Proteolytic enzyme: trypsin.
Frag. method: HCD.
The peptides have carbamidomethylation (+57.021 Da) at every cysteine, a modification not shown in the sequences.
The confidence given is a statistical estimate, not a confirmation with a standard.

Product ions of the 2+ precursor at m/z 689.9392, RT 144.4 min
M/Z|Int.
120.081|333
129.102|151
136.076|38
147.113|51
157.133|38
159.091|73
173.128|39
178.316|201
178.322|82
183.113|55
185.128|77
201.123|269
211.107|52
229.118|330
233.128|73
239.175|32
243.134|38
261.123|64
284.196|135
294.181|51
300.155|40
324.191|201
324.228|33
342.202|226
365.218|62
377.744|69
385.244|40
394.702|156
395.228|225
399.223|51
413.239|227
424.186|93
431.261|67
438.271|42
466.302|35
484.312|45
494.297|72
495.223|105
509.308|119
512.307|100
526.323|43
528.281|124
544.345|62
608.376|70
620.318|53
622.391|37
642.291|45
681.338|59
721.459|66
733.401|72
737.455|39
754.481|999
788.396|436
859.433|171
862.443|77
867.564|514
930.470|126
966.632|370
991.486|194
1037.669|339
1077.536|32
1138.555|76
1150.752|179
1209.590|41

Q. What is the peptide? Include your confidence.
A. EVLAVLPLLNAVK - 99%

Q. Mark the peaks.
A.
754.481: y7
867.564: y8
966.632: y9
1037.669: y10
229.118: b2
201.123: a2
413.239: b4
342.202: b3
395.228: b4-H2O
324.191: b3-H2O
1150.752: y11
129.102: y1-H2O
284.196: int. VLA
509.308: int. PLLNA
512.307: b5
185.128: int. LA
494.297: b5-H2O
608.376: int. PLLNAV
377.744: y7++
431.261: y4
544.345: y5
211.107: b2-H2O
147.113: y1
484.312: a5
438.271: int. PLLN
385.244: a4
737.455: y7-NH3
157.133: int. LA-CO
324.228: int. LPL
Likely interfering peptide: KTGFWLEEFAAPYYAFK [z=3] - y2 294.181, y3 365.218, y4 528.281, b5 620.318, b6 733.401, y6 788.396, y7 859.433, b7 862.443, y8 930.470, b8 991.486, y9 1077.536, b9 1138.555, b10 1209.590